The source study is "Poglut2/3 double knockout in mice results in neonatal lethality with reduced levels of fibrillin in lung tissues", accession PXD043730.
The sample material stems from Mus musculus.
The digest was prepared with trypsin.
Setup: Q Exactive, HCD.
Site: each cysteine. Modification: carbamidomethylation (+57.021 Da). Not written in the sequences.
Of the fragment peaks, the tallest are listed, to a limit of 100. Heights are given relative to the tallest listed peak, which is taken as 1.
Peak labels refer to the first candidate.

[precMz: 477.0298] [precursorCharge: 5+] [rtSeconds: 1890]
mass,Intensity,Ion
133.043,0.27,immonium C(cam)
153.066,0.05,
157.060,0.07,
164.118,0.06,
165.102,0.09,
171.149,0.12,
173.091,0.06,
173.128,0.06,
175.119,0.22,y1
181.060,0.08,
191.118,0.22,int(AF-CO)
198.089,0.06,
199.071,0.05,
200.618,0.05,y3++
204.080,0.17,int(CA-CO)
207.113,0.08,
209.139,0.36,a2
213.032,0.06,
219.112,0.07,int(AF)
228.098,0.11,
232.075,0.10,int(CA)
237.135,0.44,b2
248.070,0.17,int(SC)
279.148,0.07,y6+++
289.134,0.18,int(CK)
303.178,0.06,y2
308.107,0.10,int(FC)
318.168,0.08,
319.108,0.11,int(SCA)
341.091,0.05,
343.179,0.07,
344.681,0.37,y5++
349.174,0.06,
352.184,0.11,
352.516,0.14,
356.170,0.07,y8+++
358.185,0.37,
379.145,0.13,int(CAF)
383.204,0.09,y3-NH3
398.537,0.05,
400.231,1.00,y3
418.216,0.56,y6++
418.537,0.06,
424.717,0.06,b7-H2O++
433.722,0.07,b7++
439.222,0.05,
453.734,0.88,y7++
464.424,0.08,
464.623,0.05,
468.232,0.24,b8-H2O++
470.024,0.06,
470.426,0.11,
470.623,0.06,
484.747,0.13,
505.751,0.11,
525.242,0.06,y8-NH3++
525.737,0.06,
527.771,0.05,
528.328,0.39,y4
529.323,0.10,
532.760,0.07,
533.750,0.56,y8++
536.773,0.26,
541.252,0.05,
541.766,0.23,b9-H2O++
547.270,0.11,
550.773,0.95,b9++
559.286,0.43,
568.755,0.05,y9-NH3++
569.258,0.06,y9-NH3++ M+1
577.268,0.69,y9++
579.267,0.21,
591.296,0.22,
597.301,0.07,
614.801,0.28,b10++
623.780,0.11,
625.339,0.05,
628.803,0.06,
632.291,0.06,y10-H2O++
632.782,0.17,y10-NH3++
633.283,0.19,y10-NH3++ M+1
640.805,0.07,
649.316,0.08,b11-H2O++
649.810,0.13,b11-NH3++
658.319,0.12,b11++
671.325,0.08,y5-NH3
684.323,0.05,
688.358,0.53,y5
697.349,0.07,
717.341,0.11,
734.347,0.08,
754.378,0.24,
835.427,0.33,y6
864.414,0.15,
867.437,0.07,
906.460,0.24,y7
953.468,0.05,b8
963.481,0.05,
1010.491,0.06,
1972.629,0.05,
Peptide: HVKKEEDSFQSCAFCKPQR (confident)
PTMs: only the fixed ones; Mass error: +3.1 ppm; Bonds covered: 13 of 18; Protein match: Gremlin-2 (Grem2, O88273); Residues: 109-127; Protein's organism: Mus musculus